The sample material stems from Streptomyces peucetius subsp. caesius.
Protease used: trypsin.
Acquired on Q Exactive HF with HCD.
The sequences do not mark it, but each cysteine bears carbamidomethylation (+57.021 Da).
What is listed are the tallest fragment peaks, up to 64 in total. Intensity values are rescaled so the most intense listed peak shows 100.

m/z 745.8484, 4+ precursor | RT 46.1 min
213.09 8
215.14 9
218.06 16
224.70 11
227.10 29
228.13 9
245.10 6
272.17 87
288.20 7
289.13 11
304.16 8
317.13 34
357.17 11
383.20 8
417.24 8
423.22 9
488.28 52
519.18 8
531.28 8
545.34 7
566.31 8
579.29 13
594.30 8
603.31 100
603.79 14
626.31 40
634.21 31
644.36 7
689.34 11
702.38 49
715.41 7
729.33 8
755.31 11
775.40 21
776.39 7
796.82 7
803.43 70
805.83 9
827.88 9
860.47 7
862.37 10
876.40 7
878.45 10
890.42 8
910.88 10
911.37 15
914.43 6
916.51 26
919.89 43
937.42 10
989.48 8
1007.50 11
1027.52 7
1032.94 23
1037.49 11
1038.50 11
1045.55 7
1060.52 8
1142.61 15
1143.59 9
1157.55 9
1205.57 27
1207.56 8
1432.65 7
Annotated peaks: y2 +ER (304.16), y3 +L (417.24), y4 +A (488.28), y5 +D (603.31), y6 +V (702.38), y7 +T (803.43), y8 +L (916.51), y9 +E (1045.55), y10 +P (1142.61), b2 +CG (218.06), b3 +V (317.13), b5 +SD (519.18), b6 +D (634.21), b14(2+) (755.31), b15(2+) +T (805.83), b16(2+) +I (862.37), b17(2+) +D (919.89), b19(2+) +PE (1032.94), y9-H2O (1027.52), b15-H2O(2+) (796.82), b17-H2O(2+) (910.88), b17-NH3(2+) (911.37), a3 (289.13), int DP (213.09), int TI (215.14), int PE (227.10)
Possible peptides: {"CGVSDDPGHRQGQDTIDPELTVDALER": "99%"}
Calculated monoisotopic mass: 2979.3628 Da
Backbone bonds with an ion: 16 of 26
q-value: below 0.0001
Protein match: Phosphatase (OGH68_12635, A0ABY6I907)
Organism: Streptomyces peucetius
Neutral mass: 2979.364 Da
Order not shown by the fragments: C1-G2, S4-D5, P7-D14, E26-R27